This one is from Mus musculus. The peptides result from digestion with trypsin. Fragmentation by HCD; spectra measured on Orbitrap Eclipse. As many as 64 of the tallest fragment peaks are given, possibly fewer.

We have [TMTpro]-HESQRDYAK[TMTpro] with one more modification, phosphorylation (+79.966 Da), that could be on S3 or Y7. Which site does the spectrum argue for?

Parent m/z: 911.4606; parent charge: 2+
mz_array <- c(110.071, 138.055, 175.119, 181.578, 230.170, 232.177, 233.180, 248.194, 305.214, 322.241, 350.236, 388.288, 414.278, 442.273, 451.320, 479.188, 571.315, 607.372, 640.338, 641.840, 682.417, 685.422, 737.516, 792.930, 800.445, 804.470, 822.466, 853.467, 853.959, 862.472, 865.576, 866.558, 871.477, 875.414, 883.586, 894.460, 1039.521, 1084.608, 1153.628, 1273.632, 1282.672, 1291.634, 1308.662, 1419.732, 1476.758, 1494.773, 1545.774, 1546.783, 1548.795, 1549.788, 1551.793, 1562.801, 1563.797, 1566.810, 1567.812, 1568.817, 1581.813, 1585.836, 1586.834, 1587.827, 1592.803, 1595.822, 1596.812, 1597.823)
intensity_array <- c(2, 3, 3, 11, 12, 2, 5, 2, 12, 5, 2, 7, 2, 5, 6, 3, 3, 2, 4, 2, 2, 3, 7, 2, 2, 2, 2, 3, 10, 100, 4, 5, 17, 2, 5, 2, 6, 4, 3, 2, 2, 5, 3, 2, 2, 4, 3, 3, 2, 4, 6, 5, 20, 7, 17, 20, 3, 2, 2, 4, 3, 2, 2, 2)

site: S3 | peptide: [TMTpro]-HES[Phospho]QRDYAK[TMTpro]. The modification must be on S3, not on Y7, to fit y3 at 685.422, y4 at 800.445 and y6 at 1084.608.

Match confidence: very strong
Explained peaks: 110.071 [imm H], 305.214 [cleaved tag], 414.278 [a1], 442.273 [b1], 451.320 [y1], 571.315 [b2], 640.338 [b3-H3PO4], 641.840 [y8-H3PO4(2+)], 685.422 [y3], 800.445 [y4], 862.472 [prec-H3PO4(2+)], 1039.521 [b6-H3PO4], 1084.608 [y6], 1153.628 [y7-H3PO4], 1273.632 [b8-H3PO4], 1282.672 [y8-H3PO4]